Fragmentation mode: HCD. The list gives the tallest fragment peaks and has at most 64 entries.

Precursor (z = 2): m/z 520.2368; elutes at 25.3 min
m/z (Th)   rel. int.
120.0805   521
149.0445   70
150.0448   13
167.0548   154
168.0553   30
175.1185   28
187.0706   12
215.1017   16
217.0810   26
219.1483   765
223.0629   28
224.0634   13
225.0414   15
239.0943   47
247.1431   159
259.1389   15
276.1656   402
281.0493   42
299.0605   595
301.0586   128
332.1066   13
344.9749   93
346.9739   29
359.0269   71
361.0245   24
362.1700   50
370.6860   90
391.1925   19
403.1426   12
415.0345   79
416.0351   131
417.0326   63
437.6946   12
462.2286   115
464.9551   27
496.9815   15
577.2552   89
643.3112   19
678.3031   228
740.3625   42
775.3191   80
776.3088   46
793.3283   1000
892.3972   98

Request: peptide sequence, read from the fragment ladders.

For the precursor at m/z 520.2368 in charge state 2+, the neutral mass is 1038.459 Da.

Here is the y series, read from the C-terminus and starting from water plus a proton (19.018):
y1 175.1185: +156.1007 = R
y2 276.1656: +101.0471 = T
y3 391.1925: +115.0269 = D
y4 462.2286: +71.0361 = A
y5 577.2552: +115.0266 = D
y6 678.3031: +101.0479 = T
y7 793.3283: +115.0252 = D
y8 892.3972: +99.0689 = V
Whole peptide (MH+) minus the last y ion: 147.07 = F

b ions in order from the N-terminus, measured from a proton (1.007):
b2 247.1431: +246.1358 = perhaps F + V (order unknown)
b3 362.1700: +115.0269 = D

The sequence assigned to this spectrum is FVDTDADTR, and its computed mass is 1038.462 Da.

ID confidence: 99%
Identified fragments:
793.3283: y7
219.1483: a2
120.0805: immonium F
276.1656: y2
678.3031: y6
247.1431: b2
462.2286: y4
892.3972: y8
577.2552: y5
775.3191: y7-H2O
362.1700: b3
776.3088: y7-NH3
175.1185: y1
217.0810: internal-DT
391.1925: y3
215.1017: internal-VD
259.1389: y2-NH3
332.1066: internal-DTD
187.0706: internal-DA
403.1426: internal-DTDA
437.6946: y8-H2O²⁺